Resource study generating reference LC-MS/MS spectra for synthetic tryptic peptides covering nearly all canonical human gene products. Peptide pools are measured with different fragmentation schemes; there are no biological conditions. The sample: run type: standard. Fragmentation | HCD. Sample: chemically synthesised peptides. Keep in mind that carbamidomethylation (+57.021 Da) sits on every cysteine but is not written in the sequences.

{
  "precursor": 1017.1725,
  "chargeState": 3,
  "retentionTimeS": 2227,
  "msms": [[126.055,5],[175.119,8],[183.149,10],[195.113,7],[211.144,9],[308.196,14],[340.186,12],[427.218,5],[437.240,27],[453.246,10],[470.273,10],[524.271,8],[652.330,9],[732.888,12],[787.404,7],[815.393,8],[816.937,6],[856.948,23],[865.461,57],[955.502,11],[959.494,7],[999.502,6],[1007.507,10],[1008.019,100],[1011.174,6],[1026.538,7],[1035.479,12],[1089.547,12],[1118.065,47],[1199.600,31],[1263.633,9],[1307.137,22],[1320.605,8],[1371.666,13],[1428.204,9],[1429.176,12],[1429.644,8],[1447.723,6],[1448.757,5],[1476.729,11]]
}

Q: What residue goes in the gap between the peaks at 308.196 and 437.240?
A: The step is 129.044; glutamate (E) has residue mass 129.043 and matches it.

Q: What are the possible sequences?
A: PPLESQYGYPGMPPAPQGRAPYPQPPTR (99%)

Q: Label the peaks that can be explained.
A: 175.119 -> y1 | 183.149 -> internal PL-CO | 195.113 -> b2 | 211.144 -> internal PL | 308.196 -> b3 | 340.186 -> internal PLE | 427.218 -> internal PLES | 437.240 -> b4 | 453.246 -> y4-NH3 | 470.273 -> y4 | 524.271 -> b5 | 652.330 -> b6 | 732.888 -> y13^2 | 787.404 -> a7 | 815.393 -> b7 | 816.937 -> y15^2 | 856.948 -> y16-NH3^2 | 865.461 -> y16^2 | 955.502 -> y8 | 959.494 -> y18^2 | 999.502 -> y19-NH3^2 | 1008.019 -> y19^2 | 1011.174 -> parent-H2O^3 | 1026.538 -> y9 | 1035.479 -> b9 | 1089.547 -> y20^2 | 1118.065 -> y21^2 | 1199.600 -> y22^2 | 1263.633 -> y23^2 | 1307.137 -> y24^2 | 1320.605 -> b12 | 1371.666 -> y25^2 | 1428.204 -> y26^2 | 1476.729 -> y27^2

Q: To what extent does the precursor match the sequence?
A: Referenced to the computed m/z of 1017.1711, the error is +1.3 ppm.

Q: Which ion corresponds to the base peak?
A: m/z 1008.019 is due to y19^2, that is, the last 19 residues (PGMPPAPQGRAPYPQPPTR), charge 2+.

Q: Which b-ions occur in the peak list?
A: b2, b3, b4, b5, b6, b7, b9 and b12.